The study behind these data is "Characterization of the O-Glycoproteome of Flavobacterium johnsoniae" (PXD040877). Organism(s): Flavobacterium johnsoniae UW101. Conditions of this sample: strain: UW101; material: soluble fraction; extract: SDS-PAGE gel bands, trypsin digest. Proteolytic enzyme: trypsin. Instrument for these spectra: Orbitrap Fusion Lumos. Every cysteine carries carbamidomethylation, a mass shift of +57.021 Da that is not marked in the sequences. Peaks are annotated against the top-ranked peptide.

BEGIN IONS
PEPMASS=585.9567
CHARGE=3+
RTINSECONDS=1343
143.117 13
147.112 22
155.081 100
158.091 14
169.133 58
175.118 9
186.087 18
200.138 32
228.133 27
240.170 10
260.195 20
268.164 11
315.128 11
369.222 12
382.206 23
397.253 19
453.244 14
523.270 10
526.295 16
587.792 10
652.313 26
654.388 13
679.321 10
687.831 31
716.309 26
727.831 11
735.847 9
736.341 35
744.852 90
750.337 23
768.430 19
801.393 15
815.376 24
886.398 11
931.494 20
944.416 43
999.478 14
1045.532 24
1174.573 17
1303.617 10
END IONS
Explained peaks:
147.112,y1 +K
260.195,y2 +L
397.253,y3 +H
526.295,y4 +E
654.388,y5 +K
768.430,y6 +N
931.494,y7 +Y
1045.532,y8 +N
523.270,y8^2
1174.573,y9 +E
587.792,y9^2
1303.617,y10 +E
652.313,y10^2
687.831,y11^2 +A
744.852,y12^2 +N
801.393,y13^2 +I
155.081,b2 +(+26)-AG
268.164,b3 +I
382.206,b4 +N
453.244,b5 +A
679.321,y11-NH3^2
735.847,y12-H2O^2
736.341,y12-NH3^2
240.170,a3
158.091,NA-CO internal
186.087,NA internal
200.138,IN-CO internal
228.133,IN internal
315.128,NAE internal
Possible sequences: {"(+26)-AGINAEENYNKEHLK": 0.90}
PTMs: an acetaldehyde adduct on the N-terminus; Backbone bonds with an ion: 13 of 14; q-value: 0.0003; Source protein: Rhodanese domain protein (Fjoh_2623, A5FGL9); Location: 29-43